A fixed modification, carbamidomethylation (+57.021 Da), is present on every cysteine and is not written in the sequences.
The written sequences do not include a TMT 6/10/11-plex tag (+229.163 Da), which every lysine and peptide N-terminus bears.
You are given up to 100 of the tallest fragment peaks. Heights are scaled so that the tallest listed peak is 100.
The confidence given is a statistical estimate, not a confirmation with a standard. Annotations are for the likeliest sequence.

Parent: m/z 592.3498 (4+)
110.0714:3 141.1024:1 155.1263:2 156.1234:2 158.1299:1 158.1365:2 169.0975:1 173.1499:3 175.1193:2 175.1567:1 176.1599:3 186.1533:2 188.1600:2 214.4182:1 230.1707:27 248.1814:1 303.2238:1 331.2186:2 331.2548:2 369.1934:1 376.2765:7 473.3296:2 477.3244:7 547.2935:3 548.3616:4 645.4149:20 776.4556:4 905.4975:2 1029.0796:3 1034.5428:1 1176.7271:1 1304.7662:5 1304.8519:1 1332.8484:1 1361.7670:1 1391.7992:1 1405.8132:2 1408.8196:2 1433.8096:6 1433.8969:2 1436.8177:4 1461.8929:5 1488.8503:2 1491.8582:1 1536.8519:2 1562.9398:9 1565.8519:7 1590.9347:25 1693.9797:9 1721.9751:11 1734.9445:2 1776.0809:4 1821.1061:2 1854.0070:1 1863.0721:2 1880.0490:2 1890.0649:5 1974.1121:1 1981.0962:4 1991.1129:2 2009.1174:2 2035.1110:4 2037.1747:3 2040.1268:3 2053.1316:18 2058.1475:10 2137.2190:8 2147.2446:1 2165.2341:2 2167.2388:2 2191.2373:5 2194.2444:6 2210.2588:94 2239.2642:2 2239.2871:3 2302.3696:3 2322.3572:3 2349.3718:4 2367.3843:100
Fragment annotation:
376.28,y1 +K
477.32,y2 +T
548.36,y3 +A
645.41,y4 +P
776.46,y5 +M
905.50,y6 +E
1034.54,y7 +E
1391.80,y8 +K
331.22,b1 +T
547.29,b3 +SE
1332.85,b6 +AKK
1461.89,b7 +E
1590.93,b8 +E
1721.98,b9 +M
1890.06,b11 +PA
1991.11,b12 +T
303.22,a1
1304.85,a6
1433.90,a7
1562.94,a8
1693.98,a9
230.17,intact tag
Putative IDs:
- TSEAKKEEMPATK	99%
Mods: only the fixed ones | Formula: C92[13C]16H184N20[15N]4O31S | Calculated mass: 2365.3698 Da | Bonds covered: 10 of 12 | Order not shown by the fragments: S2-E3, A4-K5

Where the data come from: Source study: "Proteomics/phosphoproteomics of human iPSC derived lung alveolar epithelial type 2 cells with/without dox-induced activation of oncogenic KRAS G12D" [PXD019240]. The biological source of the sample is Homo sapiens. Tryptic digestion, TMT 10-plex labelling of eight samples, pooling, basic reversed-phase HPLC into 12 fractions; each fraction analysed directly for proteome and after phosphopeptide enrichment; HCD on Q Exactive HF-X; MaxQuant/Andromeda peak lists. Sample conditions: strain: iPSC line with NKX2-1 GFP and SFTPC tdTomato reporters; material: iPSC-derived alveolar epithelial type 2 cells; genotype: doxycycline-inducible KRAS G12D in AAVS1; extract: whole proteome; tmt mix: doxycycline vs vehicle. Digest: trypsin. Source instrument: Q Exactive HF-X. The peak lists were processed by MaxQuant, which moves fragments of known charge to their 1+ m/z.